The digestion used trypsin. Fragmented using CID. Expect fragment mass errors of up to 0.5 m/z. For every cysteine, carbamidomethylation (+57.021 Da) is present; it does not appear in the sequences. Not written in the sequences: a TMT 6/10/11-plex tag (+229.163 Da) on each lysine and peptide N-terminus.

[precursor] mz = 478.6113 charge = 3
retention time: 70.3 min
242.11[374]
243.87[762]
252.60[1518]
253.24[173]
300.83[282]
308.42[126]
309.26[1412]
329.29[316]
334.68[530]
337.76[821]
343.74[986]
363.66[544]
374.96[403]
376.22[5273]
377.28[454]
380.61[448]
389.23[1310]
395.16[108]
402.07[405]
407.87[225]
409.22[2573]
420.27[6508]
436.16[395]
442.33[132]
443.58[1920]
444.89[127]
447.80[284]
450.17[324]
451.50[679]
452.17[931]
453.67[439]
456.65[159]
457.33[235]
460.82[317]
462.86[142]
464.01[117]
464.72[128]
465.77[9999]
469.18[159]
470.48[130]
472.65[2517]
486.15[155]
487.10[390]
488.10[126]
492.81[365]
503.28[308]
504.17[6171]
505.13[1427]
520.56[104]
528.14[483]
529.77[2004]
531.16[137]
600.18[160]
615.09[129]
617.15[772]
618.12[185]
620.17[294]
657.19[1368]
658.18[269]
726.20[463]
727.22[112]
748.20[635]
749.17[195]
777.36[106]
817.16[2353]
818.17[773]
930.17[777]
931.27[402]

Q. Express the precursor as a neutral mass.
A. 1432.812 Da, obtained as 3 × (m/z − 1.00728).

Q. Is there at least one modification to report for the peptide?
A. Negative.

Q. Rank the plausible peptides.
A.
  NLAECLQK | 99%

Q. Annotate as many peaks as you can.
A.
| m/z | ion |
|---|---|
| 252.60 | y2 2+ |
| 309.26 | y3 2+ |
| 376.22 | y1 |
| 377.28 | y1 isotope |
| 389.23 | y4 2+ |
| 409.22 | b5 2+ |
| 453.67 | y5 2+ |
| 465.77 | b6 2+ |
| 472.65 | prec-H2O 3+ |
| 487.10 | y2-NH3 |
| 488.10 | y2-NH3 isotope |
| 504.17 | y2 |
| 505.13 | y2 isotope |
| 528.14 | b3 |
| 529.77 | b7 2+ |
| 617.15 | y3 |
| 618.12 | y3 isotope |
| 657.19 | b4 |
| 658.18 | b4 isotope |
| 817.16 | b5 |
| 818.17 | b5 isotope |
| 930.17 | b6 |
| 931.27 | b6 isotope |

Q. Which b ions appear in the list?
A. b3, b4, b5, b6 and b7.